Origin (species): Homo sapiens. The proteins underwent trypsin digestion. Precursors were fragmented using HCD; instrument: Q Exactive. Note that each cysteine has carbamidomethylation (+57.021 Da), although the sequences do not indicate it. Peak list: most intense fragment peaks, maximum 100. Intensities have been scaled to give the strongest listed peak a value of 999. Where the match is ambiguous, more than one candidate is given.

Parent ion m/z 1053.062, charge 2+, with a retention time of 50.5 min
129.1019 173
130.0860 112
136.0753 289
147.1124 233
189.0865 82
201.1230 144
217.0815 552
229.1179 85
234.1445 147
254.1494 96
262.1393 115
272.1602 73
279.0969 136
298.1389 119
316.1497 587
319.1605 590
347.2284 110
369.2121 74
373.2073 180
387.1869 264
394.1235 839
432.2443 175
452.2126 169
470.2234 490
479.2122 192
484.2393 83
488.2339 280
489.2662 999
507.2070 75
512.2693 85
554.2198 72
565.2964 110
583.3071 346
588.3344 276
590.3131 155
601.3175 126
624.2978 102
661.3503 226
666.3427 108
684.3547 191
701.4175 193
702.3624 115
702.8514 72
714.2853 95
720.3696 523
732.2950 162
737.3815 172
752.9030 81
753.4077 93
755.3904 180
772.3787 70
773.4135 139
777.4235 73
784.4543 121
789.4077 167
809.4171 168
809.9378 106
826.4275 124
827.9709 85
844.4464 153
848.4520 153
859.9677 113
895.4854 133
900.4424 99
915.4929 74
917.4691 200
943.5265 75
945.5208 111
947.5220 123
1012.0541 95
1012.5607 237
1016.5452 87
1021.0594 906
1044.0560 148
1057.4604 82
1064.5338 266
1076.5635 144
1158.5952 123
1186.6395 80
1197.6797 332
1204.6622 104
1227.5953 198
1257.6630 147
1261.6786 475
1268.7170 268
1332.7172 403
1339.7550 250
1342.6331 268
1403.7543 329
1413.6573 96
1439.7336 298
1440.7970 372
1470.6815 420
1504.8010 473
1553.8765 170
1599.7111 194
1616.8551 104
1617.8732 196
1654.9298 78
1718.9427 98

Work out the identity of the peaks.
y1-H2O = 129.10, y1-NH3 = 130.09, y1 = 147.11, a2 = 189.09, EV-CO internal = 201.12, b2 = 217.08, EV internal = 229.12, VAT-H2O internal = 254.15, y2 = 262.14, VAT internal = 272.16, b3-H2O = 298.14, b3 = 316.15, y3 = 319.16, b4 = 387.19, y4 = 432.24, b5-H2O = 470.22, b5 = 488.23, y5 = 489.27, b6-H2O = 583.31, y6 = 588.33, b6 = 601.32, b7-H2O = 684.35, y7 = 701.42, b7 = 702.36, b14^2 = 702.85, y15^2 = 752.90, y15^2 iso1 = 753.41, b8-H2O = 755.39, y8-CH4SO = 784.45, b9-H2O = 826.43, y17-CH4SO^2 = 827.97, b9 = 844.45, y8 = 848.45, y17^2 = 859.97, y18^2 = 895.49, y9 = 947.52, y10-CH4SO = 1012.56, prec-CH4SO^2 = 1021.06, prec-H2O^2 = 1044.06, y10 = 1076.56, b12 = 1158.60, y11-H2O = 1186.64, y12-CH4SO = 1197.68, y11 = 1204.66, b13 = 1257.66, y12 = 1261.68, y13-CH4SO = 1268.72, y13 = 1332.72, y14-CH4SO = 1339.76, y14 = 1403.75, y15-CH4SO = 1440.80, y15 = 1504.80, y16-CH4SO = 1553.88, b16 = 1616.86, y16 = 1617.87, y17-CH4SO = 1654.93, y17 = 1718.94

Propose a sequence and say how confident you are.
SEVATLTAAGKEVM(ox)LVGIGDK - firm